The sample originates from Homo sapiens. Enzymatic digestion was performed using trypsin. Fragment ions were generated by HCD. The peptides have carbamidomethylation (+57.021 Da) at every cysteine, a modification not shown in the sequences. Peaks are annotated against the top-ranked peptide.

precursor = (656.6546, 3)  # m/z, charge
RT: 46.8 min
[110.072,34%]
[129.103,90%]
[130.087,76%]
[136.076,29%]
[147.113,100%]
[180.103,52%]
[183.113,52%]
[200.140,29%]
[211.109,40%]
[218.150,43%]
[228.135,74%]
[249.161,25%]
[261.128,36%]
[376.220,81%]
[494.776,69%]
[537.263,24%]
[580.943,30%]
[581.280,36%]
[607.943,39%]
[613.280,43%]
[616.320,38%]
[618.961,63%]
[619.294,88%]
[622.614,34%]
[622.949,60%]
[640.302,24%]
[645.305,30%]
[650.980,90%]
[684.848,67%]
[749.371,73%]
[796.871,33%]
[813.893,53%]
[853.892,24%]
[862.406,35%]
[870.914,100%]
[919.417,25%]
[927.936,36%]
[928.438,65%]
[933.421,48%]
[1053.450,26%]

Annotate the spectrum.
147.11 = y1, 218.15 = y2, 376.22 = y4, 494.78 = y9++, 616.32 = y11++, 684.85 = y12++, 749.37 = y13++, 813.89 = y14++, 870.91 = y15++, 580.94 = y15+++, 927.94 = y16++, 618.96 = y16+++, 228.14 = b2, 796.87 = b13++, 129.10 = y1-H2O, 130.09 = y1-NH3, 180.10 = y4-NH3++, 862.41 = y15-NH3++, 919.42 = y16-NH3++, 211.11 = b2-NH3, 200.14 = a2, 650.98 = parent-NH3+++, 110.07 = immonium H, 581.28 = y15+++ iso1, 619.29 = y16+++ iso1, 928.44 = y16++ iso1

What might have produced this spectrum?
LNNEEHNELREVDGTAK (firm)